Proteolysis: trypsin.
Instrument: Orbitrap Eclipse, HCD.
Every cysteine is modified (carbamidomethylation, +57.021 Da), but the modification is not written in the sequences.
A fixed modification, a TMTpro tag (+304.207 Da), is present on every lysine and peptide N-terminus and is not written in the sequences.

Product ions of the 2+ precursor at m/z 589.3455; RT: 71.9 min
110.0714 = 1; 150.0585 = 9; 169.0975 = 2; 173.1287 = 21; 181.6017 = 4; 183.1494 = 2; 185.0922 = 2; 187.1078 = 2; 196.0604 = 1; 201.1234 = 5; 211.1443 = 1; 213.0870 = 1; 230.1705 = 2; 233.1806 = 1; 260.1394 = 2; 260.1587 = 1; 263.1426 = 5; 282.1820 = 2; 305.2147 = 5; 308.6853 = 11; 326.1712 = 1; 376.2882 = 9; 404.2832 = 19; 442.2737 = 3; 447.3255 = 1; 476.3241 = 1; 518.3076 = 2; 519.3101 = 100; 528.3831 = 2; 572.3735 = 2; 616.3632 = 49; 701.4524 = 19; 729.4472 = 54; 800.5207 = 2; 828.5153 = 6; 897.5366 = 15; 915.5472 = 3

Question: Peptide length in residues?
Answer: Residue count: 8.

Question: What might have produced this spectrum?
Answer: VDPLVSLM
Confidence in the match: 0.99

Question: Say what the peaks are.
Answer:
* 519.3101 = b2
* 729.4472 = b4
* 616.3632 = b3
* 173.1287 = internal SL-CO
* 404.2832 = b1
* 701.4524 = a4
* 897.5366 = b6-H2O
* 376.2882 = a1
* 150.0585 = y1
* 828.5153 = b5
* 201.1234 = internal SL
* 305.2147 = intact tag
* 263.1426 = y2
* 915.5472 = b6
* 169.0975 = internal VS-H2O
* 800.5207 = a5
* 185.0922 = internal DP-CO
* 187.1078 = internal VS
* 183.1494 = internal PL-CO
* 211.1443 = internal PL
* 326.1712 = internal DPL
* 213.0870 = internal DP